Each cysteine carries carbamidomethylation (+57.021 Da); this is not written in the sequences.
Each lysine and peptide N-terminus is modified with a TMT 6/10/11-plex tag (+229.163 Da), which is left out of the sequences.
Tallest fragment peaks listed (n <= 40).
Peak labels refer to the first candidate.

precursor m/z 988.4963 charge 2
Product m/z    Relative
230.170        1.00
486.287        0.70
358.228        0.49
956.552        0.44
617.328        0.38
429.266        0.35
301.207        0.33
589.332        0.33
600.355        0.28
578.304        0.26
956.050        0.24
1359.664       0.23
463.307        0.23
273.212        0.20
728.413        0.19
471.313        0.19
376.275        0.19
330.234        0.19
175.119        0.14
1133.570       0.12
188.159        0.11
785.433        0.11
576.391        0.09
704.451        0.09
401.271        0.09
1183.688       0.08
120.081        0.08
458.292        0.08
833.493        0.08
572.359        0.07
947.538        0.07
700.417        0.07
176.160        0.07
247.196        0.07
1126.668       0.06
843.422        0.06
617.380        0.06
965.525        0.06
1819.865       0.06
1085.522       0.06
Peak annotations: 175.119 [y1 +R]; 578.304 [y5]; 1133.570 [y12]; 1359.664 [y14 +PE]; 301.207 [b1 +A]; 429.266 [b2 +Q]; 486.287 [b3 +G]; 617.328 [b4 +M]; 843.422 [b6 +PE]; 1085.522 [b10]; 273.212 [a1]; 401.271 [a2]; 458.292 [a3]; 589.332 [a4]; 120.081 [imm. F]; 230.170 [tag ion]
Candidate sequences:
1. AQGMPEGGGALAEGFQAR, 90%
Modified residues: only the fixed ones
Molecular formula: C81[13C]4H135N24[15N]O27S
Calculated monoisotopic mass: 1974.9784 Da
Mass error: -0.2 ppm
Organism: Mus musculus

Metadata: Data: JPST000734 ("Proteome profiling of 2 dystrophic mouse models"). Taxonomy: Mus musculus. The sample: strain: C57BL/6 background; material: tibialis anterior muscle; health: mixed: healthy and Duchenne muscular dystrophy models; multiplexed genotypes: wild type, mdx, mdx52 (3 mice each); fraction: IEF fraction 50. Protein digestion was performed with trypsin. Instrument: Q Exactive (fragmentation by HCD).